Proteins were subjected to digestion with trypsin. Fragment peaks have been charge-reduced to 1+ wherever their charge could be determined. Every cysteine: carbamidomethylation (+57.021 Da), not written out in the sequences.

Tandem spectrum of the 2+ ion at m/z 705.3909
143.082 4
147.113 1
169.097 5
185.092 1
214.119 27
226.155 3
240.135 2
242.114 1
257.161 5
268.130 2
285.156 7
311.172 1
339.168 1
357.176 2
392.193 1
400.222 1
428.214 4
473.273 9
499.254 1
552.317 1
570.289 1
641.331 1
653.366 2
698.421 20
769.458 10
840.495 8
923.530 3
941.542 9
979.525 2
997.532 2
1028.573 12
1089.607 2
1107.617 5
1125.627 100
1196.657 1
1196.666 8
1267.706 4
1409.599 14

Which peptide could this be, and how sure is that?
AAAAPSTAAPKPASAK
Confidence in the match: 99%

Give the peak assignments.
143.08 (b2); 147.11 (y1); 169.10 (internal-AP); 185.09 (internal-PS); 214.12 (b3); 226.16 (internal-PK); 240.14 (internal-AAP); 257.16 (a4); 285.16 (b4); 311.17 (internal-AAAP); 357.18 (internal-APST); 428.21 (internal-PSTAA); 473.27 (y5); 552.32 (internal-PKPASA); 570.29 (b7); 641.33 (b8); 698.42 (y7); 769.46 (y8); 840.50 (y9); 923.53 (y10-H2O); 941.54 (y10); 1028.57 (y11); 1107.62 (y12-H2O); 1125.63 (y12); 1196.67 (y13); 1267.71 (y14)

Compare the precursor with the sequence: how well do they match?
Expected m/z 705.3910; deviation -0.1 ppm.

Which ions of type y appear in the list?
y1, y5, y7, y8, y9, y10, y11, y12, y13 and y14.

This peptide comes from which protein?
60S ribosomal protein L23a (LOC113507000, A0A7E5WZK0, Trichoplusia ni), residues 34 to 49.